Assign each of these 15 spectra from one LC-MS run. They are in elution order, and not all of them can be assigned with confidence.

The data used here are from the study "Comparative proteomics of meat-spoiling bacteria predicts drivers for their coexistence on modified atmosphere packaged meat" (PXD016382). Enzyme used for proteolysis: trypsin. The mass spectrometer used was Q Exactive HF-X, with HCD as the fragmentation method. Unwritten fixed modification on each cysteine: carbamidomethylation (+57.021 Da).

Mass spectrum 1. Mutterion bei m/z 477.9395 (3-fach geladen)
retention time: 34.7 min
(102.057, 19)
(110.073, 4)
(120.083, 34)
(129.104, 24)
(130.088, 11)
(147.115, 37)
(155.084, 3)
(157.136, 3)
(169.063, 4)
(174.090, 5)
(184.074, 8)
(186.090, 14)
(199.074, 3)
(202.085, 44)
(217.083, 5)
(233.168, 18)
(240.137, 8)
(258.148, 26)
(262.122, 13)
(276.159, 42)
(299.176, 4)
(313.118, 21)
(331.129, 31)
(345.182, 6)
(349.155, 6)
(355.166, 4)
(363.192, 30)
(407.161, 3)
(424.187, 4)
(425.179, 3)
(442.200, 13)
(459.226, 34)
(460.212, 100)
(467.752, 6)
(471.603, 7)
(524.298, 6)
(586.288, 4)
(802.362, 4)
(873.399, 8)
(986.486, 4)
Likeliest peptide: QAALLATAKEESAK picked at isotope +1
Posterior probability: 35%
Interpreted peaks: y1 at 147.115, y9-NH3^2 at 459.226, y1-NH3 at 130.088, parent-H2O^3 at 471.603, y10^2 at 524.298, y9^2 at 467.752

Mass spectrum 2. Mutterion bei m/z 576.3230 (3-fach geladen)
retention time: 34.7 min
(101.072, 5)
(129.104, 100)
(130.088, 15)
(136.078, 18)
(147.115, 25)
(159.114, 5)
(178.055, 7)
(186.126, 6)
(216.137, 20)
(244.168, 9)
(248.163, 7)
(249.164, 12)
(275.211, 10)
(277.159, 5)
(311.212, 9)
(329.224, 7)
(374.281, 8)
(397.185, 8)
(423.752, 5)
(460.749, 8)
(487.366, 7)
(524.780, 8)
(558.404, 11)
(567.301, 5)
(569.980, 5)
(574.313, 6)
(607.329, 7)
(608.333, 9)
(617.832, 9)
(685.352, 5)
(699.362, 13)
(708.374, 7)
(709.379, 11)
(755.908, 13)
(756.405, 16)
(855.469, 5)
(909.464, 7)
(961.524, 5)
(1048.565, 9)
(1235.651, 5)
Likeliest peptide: SKLYSVSDCQAIVKK picked at isotope +1
Posterior probability: 99%
Interpreted peaks: y1-H2O at 129.104, y1 at 147.115, b2 at 216.137, Imm-Y at 136.078, y13^2 isotope at 756.405, y1-NH3 at 130.088, y13^2 at 755.908, y12^2 at 699.362, int(LY-CO) at 249.164, y5 at 558.404, y2 at 275.211, b3-H2O at 311.212, y9 at 1048.565, y11^2 at 617.832, y9^2 at 524.780, y3 at 374.281, b3 at 329.224, y4 at 487.366, y10^2 at 574.313, parent-H2O^3 at 569.980, Imm-Q at 101.072, int(LY) at 277.159, y7^2 at 423.752, y8 at 961.524

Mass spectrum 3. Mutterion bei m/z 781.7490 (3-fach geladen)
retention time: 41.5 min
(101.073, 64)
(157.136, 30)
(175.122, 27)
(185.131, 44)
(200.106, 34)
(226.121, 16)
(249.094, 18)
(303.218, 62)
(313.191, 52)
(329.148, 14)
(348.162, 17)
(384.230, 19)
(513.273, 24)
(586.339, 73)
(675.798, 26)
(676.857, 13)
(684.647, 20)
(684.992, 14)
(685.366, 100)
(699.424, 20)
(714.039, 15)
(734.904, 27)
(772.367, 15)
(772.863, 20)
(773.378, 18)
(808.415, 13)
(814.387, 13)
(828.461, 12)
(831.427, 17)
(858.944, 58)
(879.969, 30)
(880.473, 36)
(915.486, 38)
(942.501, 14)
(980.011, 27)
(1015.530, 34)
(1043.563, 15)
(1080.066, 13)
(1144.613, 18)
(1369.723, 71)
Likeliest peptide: LAQAEITM(ox)VPQTTNELPADKR picked at isotope +1
Posterior probability: 99%
Interpreted peaks: y12^2 at 685.366, y5 at 586.339, y12 at 1369.723, Imm-Q at 101.073, y2 at 303.218, y15^2 at 858.944, b3 at 313.191, b2 at 185.131, y16^2 at 915.486, int(AQ) at 200.106, y18^2 at 1015.530, a2 at 157.136, y1 at 175.122, y13^2 at 734.904, y17^2 at 980.011, b5 at 513.273, y6 at 699.424, b4 at 384.230, y10 at 1144.613, int(TM(ox)) at 249.094, int(TM(ox)V) at 348.162, int(PQ) at 226.121, y9 at 1043.563, int(QAE) at 329.148, y12-NH3^2 at 676.857, y14^2 at 808.415, y7 at 828.461

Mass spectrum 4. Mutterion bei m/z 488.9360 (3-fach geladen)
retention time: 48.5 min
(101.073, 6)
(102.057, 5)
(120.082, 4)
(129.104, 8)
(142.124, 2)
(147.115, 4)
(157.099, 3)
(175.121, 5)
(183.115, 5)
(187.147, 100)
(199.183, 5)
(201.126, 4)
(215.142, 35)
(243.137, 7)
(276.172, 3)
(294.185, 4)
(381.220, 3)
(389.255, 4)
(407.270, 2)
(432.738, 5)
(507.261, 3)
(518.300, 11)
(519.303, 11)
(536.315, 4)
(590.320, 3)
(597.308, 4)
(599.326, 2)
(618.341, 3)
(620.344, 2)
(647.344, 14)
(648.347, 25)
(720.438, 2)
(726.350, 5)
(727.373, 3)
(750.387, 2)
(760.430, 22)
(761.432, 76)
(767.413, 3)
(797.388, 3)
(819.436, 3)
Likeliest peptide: EVTREEALELFK picked at isotope +1
Posterior probability: 90%
Interpreted peaks: y4-H2O isotope at 519.303, y4-H2O at 518.300, y1-H2O at 129.104, a1 at 102.057, b6-H2O at 726.350, a2 at 201.126, b5-H2O at 597.308, Imm-F at 120.082, y1 at 147.115, y2 at 294.185, y4 at 536.315, y10^2 at 618.341, b7-H2O at 797.388, y2-H2O at 276.172, y3 at 407.270, y6 at 720.438

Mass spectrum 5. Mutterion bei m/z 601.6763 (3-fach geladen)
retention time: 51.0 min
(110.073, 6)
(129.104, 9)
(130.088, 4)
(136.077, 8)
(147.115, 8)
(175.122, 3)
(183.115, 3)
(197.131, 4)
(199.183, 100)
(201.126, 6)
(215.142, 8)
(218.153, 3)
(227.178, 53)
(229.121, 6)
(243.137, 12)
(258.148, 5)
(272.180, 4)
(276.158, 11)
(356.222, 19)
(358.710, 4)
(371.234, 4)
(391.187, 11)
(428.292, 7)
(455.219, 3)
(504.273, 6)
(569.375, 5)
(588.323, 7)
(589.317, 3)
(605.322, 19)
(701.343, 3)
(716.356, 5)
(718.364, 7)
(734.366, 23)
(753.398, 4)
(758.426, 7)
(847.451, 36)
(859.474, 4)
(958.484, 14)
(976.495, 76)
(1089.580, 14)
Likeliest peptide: KVDLIM(ox)VGATGLNAVER picked at isotope +1
Posterior probability: 80%
Interpreted peaks: y5 at 588.323, y7 at 758.426, b5 at 569.375, y8 at 859.474, b6^2 at 358.710, y1 at 175.122

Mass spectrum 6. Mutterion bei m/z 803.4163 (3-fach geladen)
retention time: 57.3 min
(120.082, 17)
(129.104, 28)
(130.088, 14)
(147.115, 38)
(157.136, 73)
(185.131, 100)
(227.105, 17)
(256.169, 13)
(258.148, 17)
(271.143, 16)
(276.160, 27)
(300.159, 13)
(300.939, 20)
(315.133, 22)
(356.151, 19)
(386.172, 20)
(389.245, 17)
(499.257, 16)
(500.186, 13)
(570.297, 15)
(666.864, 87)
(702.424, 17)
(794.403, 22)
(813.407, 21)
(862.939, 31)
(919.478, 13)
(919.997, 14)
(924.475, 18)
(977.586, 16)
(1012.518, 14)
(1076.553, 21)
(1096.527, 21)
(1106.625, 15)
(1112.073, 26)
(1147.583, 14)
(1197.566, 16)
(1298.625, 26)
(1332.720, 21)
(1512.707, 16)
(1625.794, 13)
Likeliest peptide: IAAGADAIVLDVTTGDGAFMKNEK picked at isotope +1
Posterior probability: 90%
Interpreted peaks: b2 at 185.131, a2 at 157.136, y1 at 147.115, y16^2 at 862.939, y1-H2O at 129.104, y2 at 276.160, y12 at 1298.625, y22^2 at 1112.073, int(AGAD) at 315.133, y10 at 1096.527, y15^2 at 813.407, y21^2 at 1076.553, y8 at 924.475, y2-H2O at 258.148, Imm-F at 120.082, y11 at 1197.566, y14 at 1512.707, int(AAGA) at 271.143, b6 at 499.257, b7 at 570.297, y23^2 at 1147.583, y19^2 at 1012.518, y1-NH3 at 130.088, b3 at 256.169, int(DAI) at 300.159, y15 at 1625.794, y17^2 at 919.478

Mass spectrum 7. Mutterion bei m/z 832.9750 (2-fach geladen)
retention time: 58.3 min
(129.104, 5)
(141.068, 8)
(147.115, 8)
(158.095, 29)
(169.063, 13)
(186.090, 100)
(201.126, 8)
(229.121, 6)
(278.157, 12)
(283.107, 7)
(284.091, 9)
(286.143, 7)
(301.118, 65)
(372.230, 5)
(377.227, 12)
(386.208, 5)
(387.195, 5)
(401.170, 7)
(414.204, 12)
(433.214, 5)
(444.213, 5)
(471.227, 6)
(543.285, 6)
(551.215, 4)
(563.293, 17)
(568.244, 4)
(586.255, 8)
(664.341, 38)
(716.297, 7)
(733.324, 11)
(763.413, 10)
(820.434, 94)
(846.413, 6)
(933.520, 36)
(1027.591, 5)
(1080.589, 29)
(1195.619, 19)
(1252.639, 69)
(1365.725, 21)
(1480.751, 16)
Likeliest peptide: unknown

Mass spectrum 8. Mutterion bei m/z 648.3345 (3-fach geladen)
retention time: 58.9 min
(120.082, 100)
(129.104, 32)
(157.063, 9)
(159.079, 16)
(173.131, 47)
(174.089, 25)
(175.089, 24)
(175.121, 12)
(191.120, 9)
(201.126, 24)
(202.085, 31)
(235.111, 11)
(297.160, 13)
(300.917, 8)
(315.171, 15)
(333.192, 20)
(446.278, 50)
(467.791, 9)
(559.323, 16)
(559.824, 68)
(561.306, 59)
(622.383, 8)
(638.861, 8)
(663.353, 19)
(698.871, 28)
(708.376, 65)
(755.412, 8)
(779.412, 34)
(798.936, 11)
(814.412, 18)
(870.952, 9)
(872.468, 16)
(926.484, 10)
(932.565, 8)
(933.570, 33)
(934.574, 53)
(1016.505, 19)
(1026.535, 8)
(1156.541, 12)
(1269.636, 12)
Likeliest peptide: NSITEKLDDFAFDLSAR picked at isotope +1
Posterior probability: 99%
Interpreted peaks: Imm-F at 120.082, y6 at 708.376, y5 at 561.306, y4 at 446.278, int(SI-CO) at 173.131, y7 at 779.412, b2 at 202.085, a2 at 174.089, int(SI) at 201.126, y3 at 333.192, b9 at 1016.505, y14^2 at 814.412, int(SA) at 159.079, b3 at 315.171, b3-H2O at 297.160, y11 at 1269.636, y1 at 175.121, y10 at 1156.541, y8 at 926.484, y15^2 at 870.952

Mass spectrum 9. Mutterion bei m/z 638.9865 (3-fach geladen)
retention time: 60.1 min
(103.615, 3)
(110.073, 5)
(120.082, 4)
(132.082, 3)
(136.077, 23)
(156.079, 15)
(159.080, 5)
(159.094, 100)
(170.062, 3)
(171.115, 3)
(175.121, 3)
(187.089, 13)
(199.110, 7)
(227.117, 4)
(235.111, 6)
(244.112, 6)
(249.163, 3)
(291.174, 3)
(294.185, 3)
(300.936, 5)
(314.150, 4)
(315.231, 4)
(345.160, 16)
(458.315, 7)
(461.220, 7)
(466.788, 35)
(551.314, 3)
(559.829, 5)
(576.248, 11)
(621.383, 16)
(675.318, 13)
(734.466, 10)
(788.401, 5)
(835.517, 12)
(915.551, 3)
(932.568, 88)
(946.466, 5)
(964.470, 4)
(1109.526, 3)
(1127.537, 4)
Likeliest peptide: DFTKEELTYLVDFSAH
Posterior probability: 99%
Interpreted peaks: Imm-Y at 136.077, y1 at 156.079, y6 at 675.318, y5 at 576.248, y4 at 461.220, a2 at 235.111, b8-H2O at 946.466, y7 at 788.401, Imm-H at 110.073, y2 at 227.117, b9 at 1127.537, y3 at 314.150, Imm-F at 120.082, b8 at 964.470, b9-H2O at 1109.526

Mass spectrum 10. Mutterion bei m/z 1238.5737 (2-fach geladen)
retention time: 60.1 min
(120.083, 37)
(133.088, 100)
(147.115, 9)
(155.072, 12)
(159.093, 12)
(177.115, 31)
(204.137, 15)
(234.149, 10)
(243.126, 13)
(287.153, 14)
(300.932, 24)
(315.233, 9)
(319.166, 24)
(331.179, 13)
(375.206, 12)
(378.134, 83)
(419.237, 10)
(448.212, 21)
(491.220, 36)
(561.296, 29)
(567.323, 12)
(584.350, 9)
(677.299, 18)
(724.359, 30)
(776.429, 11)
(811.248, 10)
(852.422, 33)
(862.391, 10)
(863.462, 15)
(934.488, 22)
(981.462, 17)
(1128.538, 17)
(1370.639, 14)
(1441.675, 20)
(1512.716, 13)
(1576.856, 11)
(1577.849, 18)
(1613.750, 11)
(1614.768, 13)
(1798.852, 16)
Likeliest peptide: DDFLWGGATAANQFEGAYLEDGK picked at isotope +1
Posterior probability: 99%
Interpreted peaks: b3 at 378.134, Imm-F at 120.083, b4 at 491.220, y8 at 852.422, y6 at 724.359, y5 at 561.296, y3 at 319.166, y4 at 448.212, y13 at 1441.675, b5 at 677.299, y9 at 981.462, y10 at 1128.538, y18 at 1798.852, y2 at 204.137, y12 at 1370.639, y14 at 1512.716, Imm-W at 159.093, y15 at 1613.750, b8 at 862.391, y1 at 147.115

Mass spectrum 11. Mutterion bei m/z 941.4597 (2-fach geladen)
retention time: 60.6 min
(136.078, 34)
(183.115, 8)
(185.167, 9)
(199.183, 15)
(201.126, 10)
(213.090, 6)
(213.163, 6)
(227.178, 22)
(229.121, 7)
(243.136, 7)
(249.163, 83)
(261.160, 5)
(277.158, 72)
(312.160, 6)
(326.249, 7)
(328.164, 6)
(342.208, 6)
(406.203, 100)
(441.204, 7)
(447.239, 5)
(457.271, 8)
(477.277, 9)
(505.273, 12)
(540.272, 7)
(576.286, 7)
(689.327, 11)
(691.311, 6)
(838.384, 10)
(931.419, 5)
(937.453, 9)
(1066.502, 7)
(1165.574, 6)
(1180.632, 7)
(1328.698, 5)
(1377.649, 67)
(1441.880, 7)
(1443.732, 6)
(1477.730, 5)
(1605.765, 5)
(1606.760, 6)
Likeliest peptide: YIEVPDVEVFDEWNK
Posterior probability: 99%
Interpreted peaks: b3 at 406.203, a2 at 249.163, b2 at 277.158, y11 at 1377.649, Imm-Y at 136.078, b4 at 505.273, y11^2 at 689.327, int(EV-CO) at 201.126, y6 at 838.384, a4 at 477.277, y7 at 937.453, int(EV) at 229.121, y4 at 576.286, int(IE) at 243.136, int(PDVEV) at 540.272, int(EVPD) at 441.204, y8 at 1066.502, int(PD) at 213.090, y5 at 691.311, y9 at 1165.574, int(VPD) at 312.160, y13 isotope at 1606.760, int(IEV) at 342.208, y13 at 1605.765, y2 at 261.160, y3 at 447.239

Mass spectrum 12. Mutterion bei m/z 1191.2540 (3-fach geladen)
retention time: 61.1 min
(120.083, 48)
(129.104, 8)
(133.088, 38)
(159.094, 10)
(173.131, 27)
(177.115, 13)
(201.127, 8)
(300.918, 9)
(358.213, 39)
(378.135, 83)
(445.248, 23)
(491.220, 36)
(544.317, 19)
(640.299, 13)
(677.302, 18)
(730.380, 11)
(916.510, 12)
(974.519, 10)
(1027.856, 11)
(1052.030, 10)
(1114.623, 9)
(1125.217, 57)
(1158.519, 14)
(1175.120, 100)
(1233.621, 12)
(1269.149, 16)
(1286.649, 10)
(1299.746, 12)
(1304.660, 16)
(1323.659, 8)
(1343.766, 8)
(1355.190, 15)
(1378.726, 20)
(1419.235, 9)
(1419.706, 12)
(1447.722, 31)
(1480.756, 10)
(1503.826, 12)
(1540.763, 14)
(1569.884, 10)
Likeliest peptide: DDFLWGGATAANQFEGAYLEDGKGLTIADVSPGGK picked at isotope +1
Posterior probability: 90%
Interpreted peaks: b3 at 378.135, Imm-F at 120.083, y4 at 358.213, b4 at 491.220, y30^2 at 1447.722, y5 at 445.248, y6 at 544.317, b5 at 677.302, y26^2 at 1304.660, y25^2 at 1269.149, y27^2 at 1355.190, y31^2 at 1540.763, y24^2 at 1233.621, y14 at 1299.746, y8 at 730.380, Imm-W at 159.094, y20^2 at 974.519, y29^2 at 1419.235, y12 at 1114.623, y1-H2O at 129.104

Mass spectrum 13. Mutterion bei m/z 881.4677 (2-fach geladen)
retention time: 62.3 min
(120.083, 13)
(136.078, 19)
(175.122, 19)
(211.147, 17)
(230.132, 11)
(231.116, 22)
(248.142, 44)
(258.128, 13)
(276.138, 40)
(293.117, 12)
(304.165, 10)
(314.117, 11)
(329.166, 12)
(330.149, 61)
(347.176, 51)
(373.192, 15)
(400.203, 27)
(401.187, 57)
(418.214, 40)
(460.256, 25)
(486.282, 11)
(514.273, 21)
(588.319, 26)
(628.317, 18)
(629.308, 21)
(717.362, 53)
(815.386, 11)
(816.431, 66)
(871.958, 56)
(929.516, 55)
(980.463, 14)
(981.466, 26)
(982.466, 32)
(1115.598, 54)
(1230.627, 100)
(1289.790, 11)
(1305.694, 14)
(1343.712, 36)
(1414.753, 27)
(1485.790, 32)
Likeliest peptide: QFAAIDWLVEQGVER picked at isotope +1
Posterior probability: 99%
Interpreted peaks: y10 at 1230.627, y7 at 816.431, b3-NH3 at 330.149, b4-NH3 at 401.187, parent-H2O^2 at 871.958, y8 at 929.516, y9 at 1115.598, y6 at 717.362, b3 at 347.176, a2 at 248.142, b4 at 418.214, b2 at 276.138, y11 at 1343.712, y13 at 1485.790, b4-H2O at 400.203, y12 at 1414.753, y5 at 588.319, y4 at 460.256, b5-NH3 at 514.273, y1 at 175.122, b6-H2O at 628.317, Imm-F at 120.083, b2-H2O at 258.128, b3-H2O at 329.166, b7-NH3 at 815.386, y2 at 304.165

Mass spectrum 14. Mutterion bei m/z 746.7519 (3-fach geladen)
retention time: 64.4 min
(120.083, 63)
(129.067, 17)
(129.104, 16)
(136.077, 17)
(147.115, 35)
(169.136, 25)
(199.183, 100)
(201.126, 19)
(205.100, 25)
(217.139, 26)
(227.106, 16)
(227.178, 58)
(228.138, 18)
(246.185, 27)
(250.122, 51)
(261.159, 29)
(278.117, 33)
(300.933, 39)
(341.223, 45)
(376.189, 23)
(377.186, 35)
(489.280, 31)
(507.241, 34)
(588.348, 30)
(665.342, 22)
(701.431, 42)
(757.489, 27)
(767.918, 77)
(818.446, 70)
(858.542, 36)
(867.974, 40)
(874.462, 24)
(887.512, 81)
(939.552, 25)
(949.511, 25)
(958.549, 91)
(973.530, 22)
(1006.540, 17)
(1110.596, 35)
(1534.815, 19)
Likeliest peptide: LLNYVTPDIVHVMMN(-nh3)GVIVK
Posterior probability: 65%
Interpreted peaks: a2 at 199.183, y14^2 at 767.918, y15^2 at 818.446, b2 at 227.178, int(NY-CO) at 250.122, b3 at 341.223, y16^2 at 867.974, y1 at 147.115, int(NYV) at 377.186, y10 at 1110.596, int(NY) at 278.117, y2 at 246.185, y17^2 at 949.511, y8 at 874.462, y9 at 973.530, int(VT) at 201.126, y14 at 1534.815, int(LN) at 228.138, Imm-Y at 136.077, y18^2 at 1006.540, y1-H2O at 129.104

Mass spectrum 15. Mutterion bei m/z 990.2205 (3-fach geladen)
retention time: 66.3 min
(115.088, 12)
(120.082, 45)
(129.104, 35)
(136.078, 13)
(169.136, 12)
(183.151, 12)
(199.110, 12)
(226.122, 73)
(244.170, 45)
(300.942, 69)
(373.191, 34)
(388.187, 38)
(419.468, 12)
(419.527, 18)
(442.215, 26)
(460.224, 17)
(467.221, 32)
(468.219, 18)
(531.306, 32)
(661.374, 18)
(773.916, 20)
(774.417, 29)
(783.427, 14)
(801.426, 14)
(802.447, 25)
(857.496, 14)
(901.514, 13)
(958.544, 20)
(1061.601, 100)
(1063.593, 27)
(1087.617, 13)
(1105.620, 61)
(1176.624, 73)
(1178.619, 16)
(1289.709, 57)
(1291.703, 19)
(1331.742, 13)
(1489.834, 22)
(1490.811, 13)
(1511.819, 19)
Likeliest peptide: AKLGFGSPVTFPQFSILDPELTYTLPK picked at isotope +2
Posterior probability: 90%
Interpreted peaks: y9 at 1061.601, int(PQ) at 226.122, y10 at 1176.624, b11 at 1105.620, y11 at 1289.709, y2 at 244.170, Imm-F at 120.082, y1-H2O at 129.104, int(FPQ) at 373.191, y9^2 at 531.306, b15-NH3^2 at 774.417, y13 at 1489.834, b15-H2O^2 at 773.916, b10 at 958.544, b7 at 661.374, int(PQFS) at 460.224, b9 at 857.496, b11-H2O at 1087.617, Imm-Y at 136.078